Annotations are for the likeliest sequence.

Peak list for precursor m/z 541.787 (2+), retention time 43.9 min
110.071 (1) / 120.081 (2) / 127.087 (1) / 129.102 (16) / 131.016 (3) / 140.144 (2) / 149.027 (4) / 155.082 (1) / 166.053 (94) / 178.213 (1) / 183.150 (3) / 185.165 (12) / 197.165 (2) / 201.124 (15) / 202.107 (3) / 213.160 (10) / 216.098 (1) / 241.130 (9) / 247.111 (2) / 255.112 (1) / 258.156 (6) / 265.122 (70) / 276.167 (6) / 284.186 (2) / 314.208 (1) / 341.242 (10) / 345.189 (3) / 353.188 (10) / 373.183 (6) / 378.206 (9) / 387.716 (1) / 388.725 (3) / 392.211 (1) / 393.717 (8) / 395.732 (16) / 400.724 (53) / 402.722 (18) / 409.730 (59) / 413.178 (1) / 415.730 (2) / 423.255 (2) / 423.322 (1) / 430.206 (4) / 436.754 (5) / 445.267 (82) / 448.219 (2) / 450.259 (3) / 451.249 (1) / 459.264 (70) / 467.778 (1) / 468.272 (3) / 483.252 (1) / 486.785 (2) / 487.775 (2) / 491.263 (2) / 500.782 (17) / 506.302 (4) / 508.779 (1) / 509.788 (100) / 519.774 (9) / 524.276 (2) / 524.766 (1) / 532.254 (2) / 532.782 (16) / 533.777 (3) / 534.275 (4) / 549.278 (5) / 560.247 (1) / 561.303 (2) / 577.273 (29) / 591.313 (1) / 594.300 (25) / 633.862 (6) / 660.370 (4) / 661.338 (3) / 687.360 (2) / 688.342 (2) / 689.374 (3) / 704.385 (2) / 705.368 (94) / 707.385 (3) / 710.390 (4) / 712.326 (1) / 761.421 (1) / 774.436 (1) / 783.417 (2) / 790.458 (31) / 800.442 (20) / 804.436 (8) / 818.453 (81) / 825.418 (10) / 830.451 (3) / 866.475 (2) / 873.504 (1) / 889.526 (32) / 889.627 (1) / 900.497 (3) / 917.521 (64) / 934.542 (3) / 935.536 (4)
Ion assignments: 120.081 (imm. F), 166.053 (y1), 185.165 (LV-CO internal), 201.124 (y2-CH4SO), 213.160 (LV internal), 241.130 (b2-NH3), 247.111 (y2-H2O), 258.156 (b2), 265.122 (y2), 314.208 (y3-CH4SO), 345.189 (a3), 353.188 (b6 2+), 373.183 (b3), 378.206 (y3), 400.724 (b7-H2O 2+), 409.730 (b7 2+), 413.178 (b4-NH3), 430.206 (b4), 448.219 (DGFK internal), 450.259 (b8-H2O 2+), 459.264 (b8 2+), 491.263 (y8 2+), 506.302 (y4), 509.788 (prec-CH4SO 2+), 532.782 (prec-H2O 2+), 549.278 (a5), 560.247 (b5-NH3), 577.273 (b5), 687.360 (b6-H2O), 688.342 (b6-NH3), 705.368 (b6), 710.390 (y6), 761.421 (y7-CH4SO), 790.458 (a7), 800.442 (b7-H2O), 818.453 (b7), 825.418 (y7), 889.526 (a8), 900.497 (b8-NH3), 917.521 (b8)
Interpretation: TRDGFKLVM[+15.9949]
Conf.: 99%
Mods: oxidation on M9 | Formula: C47H79N13O14S | Monoisotopic mass: 1081.5590 Da | Matched intensity: 74% | Bonds covered: 8 of 8 | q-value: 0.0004 | From protein: Heme oxygenase 1 (HMOX1, P09601) | Location: 43-51 | Residues whose order the peaks leave open: none

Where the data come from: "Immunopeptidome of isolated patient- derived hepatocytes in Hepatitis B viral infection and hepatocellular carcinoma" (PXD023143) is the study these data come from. The sample derives from Homo sapiens. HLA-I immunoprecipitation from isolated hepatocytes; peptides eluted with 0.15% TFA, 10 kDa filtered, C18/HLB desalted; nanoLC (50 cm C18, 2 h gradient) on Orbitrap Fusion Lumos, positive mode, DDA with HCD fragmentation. Sample conditions: extract: HLA-I bound peptides (immunoprecipitation). Protease treatment was omitted before the peptides were measured. Instrument: Orbitrap Fusion Lumos, HCD.